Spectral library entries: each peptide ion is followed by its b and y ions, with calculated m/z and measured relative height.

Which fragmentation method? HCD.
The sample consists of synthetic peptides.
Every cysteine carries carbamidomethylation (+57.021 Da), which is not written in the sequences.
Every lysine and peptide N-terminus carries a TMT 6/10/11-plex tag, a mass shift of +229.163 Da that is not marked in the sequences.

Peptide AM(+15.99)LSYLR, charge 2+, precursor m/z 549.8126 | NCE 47
175.119|100 y(1); 288.203|9 y(2); 301.207|36 b(1); 448.243|12 b(2); 451.266|19 y(3); 538.298|14 y(4); 561.327|5 b(3); 648.359|7 b(4)
651.382|14 y(5)

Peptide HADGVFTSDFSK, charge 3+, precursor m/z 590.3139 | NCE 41
184.118|2 b(1)(2+); 219.637|2 b(2)(2+); 277.150|17 b(3)(2+); 305.661|47 b(4)(2+); 355.195|13 b(5)(2+); 367.229|28 b(1); 376.276|62 y(1); 428.729|1 b(6)(2+)
438.266|17 b(2); 463.308|100 y(2); 553.293|53 b(3); 610.315|81 b(4); 709.383|84 b(5); 725.403|27 y(4); 812.435|29 y(5); 856.451|14 b(6)
913.483|13 y(6); 957.499|1 b(7); 1060.551|2 y(7); 1159.558|3 b(9)

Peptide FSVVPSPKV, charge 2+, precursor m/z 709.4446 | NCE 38
377.239|35 b(1); 378.744|1 y(5)(2+); 464.271|50 b(2); 475.344|3 y(2); 563.339|80 b(3); 572.397|70 y(3); 650.905|11 b(8)(2+); 659.429|14 y(4)
662.407|76 b(4); 756.482|100 y(5); 759.460|2 b(5); 846.492|7 b(6); 855.550|15 y(6); 954.619|3 y(7); 1041.651|8 y(8)